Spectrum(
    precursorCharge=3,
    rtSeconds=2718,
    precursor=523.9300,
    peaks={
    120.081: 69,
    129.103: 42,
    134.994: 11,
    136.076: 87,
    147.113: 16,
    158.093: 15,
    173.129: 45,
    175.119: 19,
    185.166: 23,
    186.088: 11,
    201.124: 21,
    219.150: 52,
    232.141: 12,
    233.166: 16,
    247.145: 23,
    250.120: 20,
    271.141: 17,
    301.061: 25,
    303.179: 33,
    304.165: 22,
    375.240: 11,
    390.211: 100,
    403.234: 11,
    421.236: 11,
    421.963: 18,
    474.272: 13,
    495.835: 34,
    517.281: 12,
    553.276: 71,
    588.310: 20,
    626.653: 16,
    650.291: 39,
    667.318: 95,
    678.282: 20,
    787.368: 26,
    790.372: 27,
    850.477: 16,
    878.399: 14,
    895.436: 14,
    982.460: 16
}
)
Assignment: FVGVNASDINYSAGR
Assignment confidence: confident, 99%
Molecular formula: C68H104N20O23 | Monoisotopic mass: 1568.7583 Da | Mass error: +6.3 ppm | Bonds covered: 13 of 14 | Protein: Prostaglandin reductase 3 (PTGR3, Q8N4Q0) | Residues: 71-85 | Species: Homo sapiens | Order not shown by the fragments: F1-V2
Fragment ions: 120.081 imm(F), 136.076 imm(Y), 158.093 y1-NH3, 175.119 y1, 186.088 internal NA, 219.150 a2, 232.141 y2, 247.145 b2, 271.141 internal GVN, 303.179 y3, 304.165 b3, 375.240 a4, 390.211 y4, 403.234 b4, 517.281 b5, 553.276 y5, 588.310 b6, 650.291 y6-NH3, 667.318 y6, 790.372 b8, 878.399 y8-NH3, 895.436 y8, 982.460 y9

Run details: Taxonomy: Homo sapiens. Peptides were produced with trypsin as the protease. The peptide ions were fragmented by HCD.